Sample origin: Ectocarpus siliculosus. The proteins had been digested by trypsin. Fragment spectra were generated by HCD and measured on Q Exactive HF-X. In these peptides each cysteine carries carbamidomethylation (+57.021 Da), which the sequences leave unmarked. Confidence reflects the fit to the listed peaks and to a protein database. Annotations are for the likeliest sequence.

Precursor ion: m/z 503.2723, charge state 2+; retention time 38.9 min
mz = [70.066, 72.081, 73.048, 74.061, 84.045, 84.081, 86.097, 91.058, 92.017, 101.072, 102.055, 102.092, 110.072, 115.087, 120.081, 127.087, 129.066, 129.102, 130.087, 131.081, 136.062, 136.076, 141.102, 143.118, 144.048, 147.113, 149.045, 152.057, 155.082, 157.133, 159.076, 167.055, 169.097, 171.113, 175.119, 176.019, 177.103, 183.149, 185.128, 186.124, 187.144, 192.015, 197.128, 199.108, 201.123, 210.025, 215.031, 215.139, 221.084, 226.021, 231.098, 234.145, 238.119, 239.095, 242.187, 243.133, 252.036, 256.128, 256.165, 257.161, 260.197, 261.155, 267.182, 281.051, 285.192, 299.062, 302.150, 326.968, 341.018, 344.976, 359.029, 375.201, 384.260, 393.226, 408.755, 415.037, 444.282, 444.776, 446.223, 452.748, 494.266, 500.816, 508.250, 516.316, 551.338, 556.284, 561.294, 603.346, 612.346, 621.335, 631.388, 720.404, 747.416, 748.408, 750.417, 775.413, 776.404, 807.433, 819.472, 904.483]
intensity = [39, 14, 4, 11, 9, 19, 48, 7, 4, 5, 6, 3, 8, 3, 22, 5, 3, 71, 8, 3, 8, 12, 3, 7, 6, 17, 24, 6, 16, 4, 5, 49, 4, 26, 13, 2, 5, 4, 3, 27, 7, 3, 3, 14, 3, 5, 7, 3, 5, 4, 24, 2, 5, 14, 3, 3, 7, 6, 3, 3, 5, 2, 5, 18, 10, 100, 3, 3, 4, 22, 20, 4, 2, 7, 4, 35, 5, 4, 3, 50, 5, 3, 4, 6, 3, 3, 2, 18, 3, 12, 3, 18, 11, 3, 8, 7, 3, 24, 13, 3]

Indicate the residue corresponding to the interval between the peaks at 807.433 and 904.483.
Subtraction gives 97.050, which matches the residue mass of proline (P) (97.053).

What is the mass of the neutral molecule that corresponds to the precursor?
M = (m/z − 1.00728) × 2 = 1004.530 Da.

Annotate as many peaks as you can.
y1	147.113
y2	260.197
y5	516.316
y6	603.346
y7	750.417
y8	807.433
y9	904.483
y9++	452.748
b2	199.108
b3	256.128
y1-H2O	129.102
y1-NH3	130.087
y2-H2O	242.187
b3-H2O	238.119
a1	74.061
a2	171.113
precursor-H2O++	494.266
int(PGF)	302.150
P immonium	70.066
Q-NH3 immonium	84.045
K-NH3 immonium	84.081
L/I immonium	86.097
Q immonium	101.072
F immonium	120.081

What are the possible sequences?
1. TPGFSGAQLK, 0.99
Probable second peptide in the scan: GKVVIDAFR, charge 2, m/z 502.80; its peaks: y1 175.119, b2 186.124, b3 285.192, b4 384.260, y3 393.226, y4 508.250, y5 621.335, y6 720.404, y7 819.472